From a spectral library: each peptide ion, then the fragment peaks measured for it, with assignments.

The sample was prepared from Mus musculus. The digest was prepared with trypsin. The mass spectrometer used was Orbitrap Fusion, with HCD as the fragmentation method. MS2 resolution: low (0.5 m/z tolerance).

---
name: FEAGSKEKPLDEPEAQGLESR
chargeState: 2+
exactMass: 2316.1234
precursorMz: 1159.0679
mz: [129.10, 175.08, 240.10, 262.14, 303.23, 332.28, 345.14, 348.14, 374.13, 473.34, 474.26, 492.28, 520.32, 523.95, 601.28, 619.44, 620.24, 676.23, 689.34, 731.28, 749.37, 750.35, 760.43, 783.06, 783.92, 857.86, 858.86, 860.60, 874.43, 877.46, 878.47, 913.63, 955.52, 956.81, 957.66, 972.86, 986.53, 1021.26, 1029.24, 1092.43, 1093.71, 1095.68, 1097.55, 1122.58, 1150.28, 1176.38, 1177.25, 1202.61, 1203.66, 1230.45, 1259.65, 1260.61, 1270.27, 1316.68, 1317.84, 1331.73, 1332.63, 1361.79, 1362.75, 1438.75, 1440.74, 1441.78, 1455.82, 1456.80]
int: [11, 16, 5, 12, 6, 5, 6, 6, 6, 9, 8, 7, 12, 5, 7, 6, 9, 5, 6, 11, 36, 13, 22, 22, 13, 10, 15, 9, 8, 48, 15, 16, 15, 31, 15, 12, 47, 42, 12, 10, 13, 14, 10, 55, 95, 100, 85, 44, 16, 11, 7, 6, 6, 7, 6, 19, 6, 31, 16, 8, 45, 14, 9, 9]
ann: [null, "y1+", null, "y2+", null, null, null, "b3+", "y3-NH3+", null, null, "b5+", null, null, null, null, "b6+", null, "y6+", "b7-H2O+", "b7+", "b7+ iso1", "y7+", null, null, null, null, null, null, "b8+", "b8+ iso1", "y16++", null, "y17++", null, null, "y9+", "y19++", null, null, null, null, "y10-H2O+", null, "precursor-H2O++", null, null, "b11+", "b11+ iso1", "y11+", null, null, null, null, null, "b12+", "b12+ iso1", null, null, null, "y13+", "y13+ iso1", null, null]
Estimated confidence: 99%

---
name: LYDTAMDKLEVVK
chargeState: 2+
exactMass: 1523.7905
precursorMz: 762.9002
mz: [129.13, 130.17, 136.05, 147.09, 159.05, 175.09, 216.11, 217.15, 235.07, 246.19, 249.15, 277.14, 315.09, 331.16, 332.05, 345.19, 359.17, 392.22, 474.25, 475.23, 538.47, 544.33, 559.38, 567.48, 569.51, 587.38, 616.13, 624.96, 625.91, 640.39, 641.27, 644.02, 706.56, 710.48, 714.90, 716.45, 827.07, 830.47, 856.02, 872.48, 873.49, 887.78, 910.81, 914.50, 930.61, 961.54, 962.57, 1021.70, 1032.52, 1033.57, 1074.58, 1075.59, 1095.63, 1133.68, 1134.63, 1180.63, 1181.62, 1194.63, 1248.68, 1249.67, 1250.72, 1279.60, 1280.67, 1309.67]
int: [63, 23, 69, 49, 50, 29, 31, 35, 17, 35, 100, 37, 16, 26, 18, 23, 16, 34, 20, 16, 18, 18, 17, 51, 21, 20, 17, 71, 24, 34, 24, 17, 54, 30, 31, 27, 26, 26, 28, 40, 76, 41, 14, 14, 16, 57, 31, 18, 44, 31, 19, 26, 41, 39, 20, 25, 18, 15, 67, 57, 23, 19, 30, 19]
ann: ["y1-H2O+", null, "Imm-Y", "y1+", null, null, null, null, null, "y2+", "a2+", "b2+", null, null, null, "y3+", null, "b3+", "y4+", null, null, null, null, "y10++", null, "y5+", null, "y11++", null, "b11++", null, null, "y12++", null, null, null, null, "y7+", null, null, null, null, null, null, null, "y8+", "y8+ iso1", null, "y9+", "y9+ iso1", null, null, null, "y10+", "y10+ iso1", "b10+", "b10+ iso1", null, "y11+", "y11+ iso1", null, "b11+", null, null]
Estimated confidence: 99%

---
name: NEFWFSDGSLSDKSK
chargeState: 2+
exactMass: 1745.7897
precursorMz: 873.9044
mz: [129.14, 130.13, 136.12, 159.06, 175.11, 199.06, 216.11, 226.09, 234.10, 243.21, 244.10, 260.07, 306.10, 334.16, 362.31, 391.22, 392.17, 400.36, 402.22, 473.25, 477.39, 487.32, 499.33, 564.31, 577.32, 585.63, 611.30, 615.31, 648.34, 677.61, 678.97, 681.44, 724.46, 743.39, 752.49, 755.59, 785.59, 788.33, 821.44, 841.74, 864.64, 876.52, 903.56, 936.46, 937.40, 963.08, 995.69, 996.44, 1003.85, 1023.50, 1024.55, 1039.28, 1074.76, 1076.56, 1124.72, 1152.60, 1170.60, 1171.65, 1210.60, 1248.67, 1249.64, 1356.69, 1357.68, 1503.73]
int: [32, 14, 19, 25, 16, 12, 23, 20, 14, 13, 88, 16, 11, 15, 14, 100, 12, 9, 13, 9, 10, 11, 8, 14, 22, 9, 9, 11, 9, 13, 18, 10, 10, 16, 37, 10, 11, 14, 39, 23, 19, 21, 32, 16, 16, 12, 15, 13, 15, 57, 22, 13, 17, 13, 8, 12, 86, 34, 9, 12, 12, 41, 23, 9]
ann: ["y1-H2O+", null, null, "Imm-W", null, null, "a2+ or y2-H2O+", "b2-H2O+", "y2+", null, "b2+", null, null, null, "y3+", "b3+", "b3+ iso1", null, null, null, "y4+", null, null, "y5+", "b4+", null, null, null, null, null, "y12++", null, "b5+", null, "y13++", null, null, null, "y8+", null, null, null, null, "y9+", null, null, null, null, null, "y10+", "y10+ iso1", null, null, null, null, "y11-H2O+", "y11+", "y11+ iso1", null, null, null, "y12+", "y12+ iso1", "y13+"]
Estimated confidence: 99%

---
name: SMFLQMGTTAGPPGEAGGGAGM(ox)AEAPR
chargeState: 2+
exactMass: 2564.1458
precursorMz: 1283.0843
mz: [129.08, 138.05, 175.14, 204.12, 235.11, 240.08, 244.18, 257.14, 272.17, 343.19, 366.22, 389.31, 422.13, 440.12, 479.19, 520.28, 543.27, 594.37, 595.36, 607.36, 628.37, 629.37, 688.51, 709.31, 710.35, 720.56, 721.33, 747.36, 802.58, 803.36, 822.52, 896.59, 897.49, 898.64, 905.58, 906.64, 907.61, 950.38, 989.51, 996.57, 1009.19, 1010.17, 1017.82, 1018.69, 1021.61, 1023.58, 1136.60, 1137.55, 1164.41, 1172.36, 1173.24, 1190.75, 1203.86, 1204.79, 1233.84, 1325.55, 1375.45, 1376.61, 1377.67, 1378.77, 1433.71, 1440.64, 1441.72, 1497.70]
int: [8, 10, 16, 13, 8, 11, 7, 10, 17, 14, 18, 8, 9, 9, 11, 7, 9, 18, 9, 8, 17, 9, 8, 13, 8, 10, 9, 8, 9, 17, 13, 9, 8, 8, 15, 25, 10, 18, 14, 13, 38, 18, 21, 24, 27, 17, 25, 17, 12, 100, 44, 13, 28, 31, 17, 9, 8, 16, 7, 8, 11, 14, 8, 12]
ann: [null, null, "y1+", null, null, null, null, null, "y2+", "y3+", "b3+", null, null, null, "b4+", null, "y5+", null, null, "b5+", null, null, null, null, null, null, null, "y7+", null, null, null, null, null, null, "y21-H2O++", null, null, null, "y11+", null, null, null, null, null, null, null, null, null, null, null, null, null, null, null, null, "y15-H2O+", null, "b14+", "b14+ iso1", null, null, "y16+", "y16+ iso1", "y17+"]
Estimated confidence: 99%

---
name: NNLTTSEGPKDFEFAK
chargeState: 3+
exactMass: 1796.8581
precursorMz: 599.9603
mz: [129.12, 130.08, 136.14, 147.11, 184.06, 195.07, 200.12, 201.08, 212.07, 218.18, 229.11, 260.12, 308.12, 318.17, 325.20, 342.19, 365.22, 381.11, 409.20, 426.28, 441.24, 441.86, 486.22, 494.36, 515.05, 519.96, 550.94, 588.86, 594.51, 628.12, 641.38, 657.43, 678.60, 679.39, 720.10, 729.07, 729.96, 770.50, 785.63, 786.50, 834.25, 836.08, 839.05, 847.56, 881.58, 882.55, 929.40, 963.45, 981.57, 982.52, 991.45, 992.64, 1021.53, 1038.55, 1039.58, 1040.52, 1092.53, 1167.64, 1168.73, 1254.64, 1255.68, 1310.57, 1311.62, 1355.60]
int: [22, 11, 8, 15, 15, 9, 9, 8, 22, 10, 30, 7, 6, 3, 5, 10, 10, 3, 4, 4, 12, 16, 5, 4, 17, 17, 9, 20, 11, 28, 6, 5, 57, 11, 9, 100, 16, 23, 41, 8, 10, 6, 19, 9, 7, 6, 2, 2, 7, 5, 2, 2, 2, 13, 9, 2, 2, 4, 2, 5, 3, 2, 2, 2]
ann: ["y1-H2O+", null, null, "y1+", null, null, "y2-H2O+", null, "b2-NH3+", "y2+", "b2+", null, null, null, "b3-NH3+", "b3+", "y3+", null, "b8++", "b4-NH3+", null, null, "y13+++", "y4+", null, "y9++", null, null, null, "y11++", "y5+", null, "y12++", null, "y13-H2O++", "y13++", null, null, "y14++", null, null, null, null, null, null, null, null, null, "y8+", "y8+ iso1", null, null, "y9-NH3+", "y9+", "y9+ iso1", null, null, "y10+", "y10+ iso1", "y11+", "y11+ iso1", null, null, "y12+"]
Estimated confidence: 99%